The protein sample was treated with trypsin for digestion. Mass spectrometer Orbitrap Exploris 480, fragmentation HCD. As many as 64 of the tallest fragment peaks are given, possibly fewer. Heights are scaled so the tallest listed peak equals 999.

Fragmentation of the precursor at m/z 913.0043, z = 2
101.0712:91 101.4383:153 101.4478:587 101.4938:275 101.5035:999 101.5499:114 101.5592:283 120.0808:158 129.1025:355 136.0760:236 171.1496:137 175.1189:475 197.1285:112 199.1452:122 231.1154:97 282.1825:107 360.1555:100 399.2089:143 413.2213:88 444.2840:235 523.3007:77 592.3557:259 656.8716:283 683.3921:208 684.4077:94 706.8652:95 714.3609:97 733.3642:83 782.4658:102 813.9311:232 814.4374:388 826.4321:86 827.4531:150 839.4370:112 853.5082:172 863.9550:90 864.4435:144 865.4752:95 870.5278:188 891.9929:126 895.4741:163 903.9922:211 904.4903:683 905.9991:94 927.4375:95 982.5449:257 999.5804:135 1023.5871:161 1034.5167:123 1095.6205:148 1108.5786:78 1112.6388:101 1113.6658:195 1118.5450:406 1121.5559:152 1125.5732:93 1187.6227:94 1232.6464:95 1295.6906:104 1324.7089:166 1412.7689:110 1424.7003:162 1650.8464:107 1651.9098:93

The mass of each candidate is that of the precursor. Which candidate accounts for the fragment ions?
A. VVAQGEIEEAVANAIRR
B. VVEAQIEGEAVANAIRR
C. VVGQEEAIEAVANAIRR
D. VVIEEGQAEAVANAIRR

Final answer: C, VVGQEEAIEAVANAIRR. Matched ions (b and y): 7 for A, 7 for B, 10 for C and 7 for D.

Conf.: 99%
Explained peaks: 101.0712 is imm(Q), 171.1496 is a2, 175.1189 is y1, 199.1452 is b2, 592.3557 is y11^2+, 656.8716 is y12^2+, 683.3921 is y6-17, 782.4658 is y7-17, 813.9311 is y15^2+, 814.4374 is y15^2+ iso1, 826.4321 is b8, 853.5082 is y8-17, 870.5278 is y8, 903.9922 is p-18^2+, 904.4903 is p-17^2+, 982.5449 is y9-17, 999.5804 is y9, 1095.6205 is y10-17, 1112.6388 is y10, 1125.5732 is b11, 1295.6906 is y12-17